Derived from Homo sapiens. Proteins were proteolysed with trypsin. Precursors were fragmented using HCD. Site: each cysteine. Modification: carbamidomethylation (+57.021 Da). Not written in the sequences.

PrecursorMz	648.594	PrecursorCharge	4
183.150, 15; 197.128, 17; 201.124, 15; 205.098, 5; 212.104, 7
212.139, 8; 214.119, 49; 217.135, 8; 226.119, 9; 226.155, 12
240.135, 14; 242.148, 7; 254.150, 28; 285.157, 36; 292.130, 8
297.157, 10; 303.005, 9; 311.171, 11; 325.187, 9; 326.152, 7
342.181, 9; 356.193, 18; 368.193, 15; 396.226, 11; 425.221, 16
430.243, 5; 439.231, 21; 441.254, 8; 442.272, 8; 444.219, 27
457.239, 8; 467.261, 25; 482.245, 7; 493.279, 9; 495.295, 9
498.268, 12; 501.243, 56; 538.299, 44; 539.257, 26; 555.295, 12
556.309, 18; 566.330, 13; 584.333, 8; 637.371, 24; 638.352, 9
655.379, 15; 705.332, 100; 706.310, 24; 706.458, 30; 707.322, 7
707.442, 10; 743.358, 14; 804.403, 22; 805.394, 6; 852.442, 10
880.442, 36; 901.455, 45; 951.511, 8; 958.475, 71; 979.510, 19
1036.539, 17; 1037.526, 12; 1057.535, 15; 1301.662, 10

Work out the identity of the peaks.
197.128 -> internal VP, 201.124 -> internal TV, 205.098 -> internal GF, 212.104 -> internal GGP, 214.119 -> b3, 254.150 -> internal VGP, 285.157 -> b4, 311.171 -> internal VGGP, 326.152 -> internal PPM, 342.181 -> internal PPF, 356.193 -> b5, 425.221 -> internal VPPM, 439.231 -> b6-H2O, 444.219 -> y4, 457.239 -> b6, 482.245 -> internal PPMVG, 498.268 -> internal PPFVG, 501.243 -> y5, 538.299 -> b7-H2O, 555.295 -> internal PVGFGP, 556.309 -> b7, 637.371 -> b8-H2O, 655.379 -> b8, 705.332 -> y7, 804.403 -> y8, 901.455 -> y9, 958.475 -> y10, 1057.535 -> y11, 1301.662 -> y13

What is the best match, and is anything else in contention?
AAAAATVVPPMVGGPPFVGPVGFGPGDR
Posterior probability: 99%

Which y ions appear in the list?
y4, y5, y7, y8, y9, y10, y11 and y13.

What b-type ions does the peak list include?
b3, b4, b5, b6, b7 and b8.

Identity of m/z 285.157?
The peak at m/z 285.157 is assigned to b4, which represents the first 4 residues (AAAA), charge 1+.

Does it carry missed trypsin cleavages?
Count: 0.